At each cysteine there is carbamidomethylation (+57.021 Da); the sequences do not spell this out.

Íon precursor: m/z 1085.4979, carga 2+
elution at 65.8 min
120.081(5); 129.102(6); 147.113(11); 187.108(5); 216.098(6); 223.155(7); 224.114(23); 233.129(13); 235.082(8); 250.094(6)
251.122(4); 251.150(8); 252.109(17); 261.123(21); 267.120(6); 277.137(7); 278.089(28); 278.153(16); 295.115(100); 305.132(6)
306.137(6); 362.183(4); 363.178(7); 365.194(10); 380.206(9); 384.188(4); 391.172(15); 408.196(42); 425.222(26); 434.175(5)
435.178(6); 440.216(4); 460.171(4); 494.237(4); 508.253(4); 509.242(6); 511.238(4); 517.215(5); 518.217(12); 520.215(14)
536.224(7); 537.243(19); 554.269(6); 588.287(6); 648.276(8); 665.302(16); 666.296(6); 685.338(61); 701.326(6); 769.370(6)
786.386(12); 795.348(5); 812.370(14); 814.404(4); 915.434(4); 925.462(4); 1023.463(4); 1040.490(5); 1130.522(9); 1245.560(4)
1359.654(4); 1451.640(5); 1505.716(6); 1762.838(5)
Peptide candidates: {"(+43.01)-NHIEQFLDTNETPYFMK": "high, 99%"}
Mods: carbamylation on the N-terminus; Monoisotopic mass: 2168.9837 Da; Error: -1.1 ppm; Protein match: X-ray repair cross-complementing protein 5 (XRCC5, P13010); Neutral mass: 2168.981 Da; Stretches of unproven order: N1-H2, T9-N10
Assignments:
120.081: immonium F
129.102: y1-H2O
147.113: y1
216.098: internal TN
223.155: internal HI-CO
251.150: internal HI
261.123: y2-NH3
267.120: a2
278.089: b2-NH3
278.153: y2
295.115: b2
380.206: a3
391.172: b3-NH3
408.196: b3
425.222: y3
460.171: internal DTNE
508.253: internal HIEQ
509.242: internal TPYF
520.215: b4-NH3
537.243: b4
588.287: y4
648.276: b5-NH3
665.302: b5
685.338: y5
769.370: y6-NH3
786.386: y6
795.348: b6-NH3
812.370: b6
915.434: y7
925.462: b7
1023.463: b8-NH3
1040.490: b8
1130.522: y9
1245.560: y10
1505.716: y12

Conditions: Sample source (organism): Homo sapiens. Sample conditions: clinical group: histologically normal; time: adult; material: monocytes; extract: basic reversed-phase peptide fractionation; method: basic reversed-phase fractionation, LTQ Orbitrap Elite; fraction: 27. These are HCD spectra.